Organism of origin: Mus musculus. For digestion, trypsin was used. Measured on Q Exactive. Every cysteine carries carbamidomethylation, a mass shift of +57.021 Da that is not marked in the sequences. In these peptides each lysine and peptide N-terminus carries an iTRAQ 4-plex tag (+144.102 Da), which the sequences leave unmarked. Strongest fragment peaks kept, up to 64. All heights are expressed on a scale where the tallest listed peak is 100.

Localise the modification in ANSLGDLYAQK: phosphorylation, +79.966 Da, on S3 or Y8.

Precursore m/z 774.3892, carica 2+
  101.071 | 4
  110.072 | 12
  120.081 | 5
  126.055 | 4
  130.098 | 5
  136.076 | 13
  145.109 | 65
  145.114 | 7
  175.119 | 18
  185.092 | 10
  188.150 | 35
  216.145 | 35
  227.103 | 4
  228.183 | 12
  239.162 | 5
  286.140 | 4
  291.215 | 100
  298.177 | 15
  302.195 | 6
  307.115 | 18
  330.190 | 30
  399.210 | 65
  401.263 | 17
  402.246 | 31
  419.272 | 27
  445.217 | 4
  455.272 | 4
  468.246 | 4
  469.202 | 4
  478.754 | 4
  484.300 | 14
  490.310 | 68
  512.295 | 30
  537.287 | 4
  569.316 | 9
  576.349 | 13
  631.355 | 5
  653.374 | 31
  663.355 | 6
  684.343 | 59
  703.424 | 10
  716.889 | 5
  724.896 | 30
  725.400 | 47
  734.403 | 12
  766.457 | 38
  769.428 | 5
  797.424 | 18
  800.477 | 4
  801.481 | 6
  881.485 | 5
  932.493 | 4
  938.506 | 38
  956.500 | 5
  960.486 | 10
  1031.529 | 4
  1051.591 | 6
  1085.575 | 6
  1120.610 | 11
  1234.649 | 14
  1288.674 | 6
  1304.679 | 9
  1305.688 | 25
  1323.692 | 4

The site of modification is S3; the peptide is ANS[Phospho]LGDLYAQK. The site that agrees with y4+ at 653.374, y5+ at 766.457 and y7+ at 938.506 is S3 and not Y8.

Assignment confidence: 0.99
Ion assignments:
- immonium Q, 101.071
- immonium Y, 136.076
- tag ion, 145.109
- a1+, 188.150
- b1+, 216.145
- int(LGD), 286.140
- y1+, 291.215
- a2+, 302.195
- b2+, 330.190
- b3-H3PO4+, 399.210
- y2-H2O+, 401.263
- y2-NH3+, 402.246
- y2+, 419.272
- y3+, 490.310
- b4-H3PO4+, 512.295
- b5-H3PO4+, 569.316
- y4+, 653.374
- b6-H3PO4+, 684.343
- precursor-H3PO4++, 725.400
- y5+, 766.457
- b7-H3PO4+, 797.424
- y6+, 881.485
- y7+, 938.506
- b8-H3PO4+, 960.486
- b9-H3PO4+, 1031.529
- y8+, 1051.591
- y9-H3PO4+, 1120.610
- y10-H3PO4+, 1234.649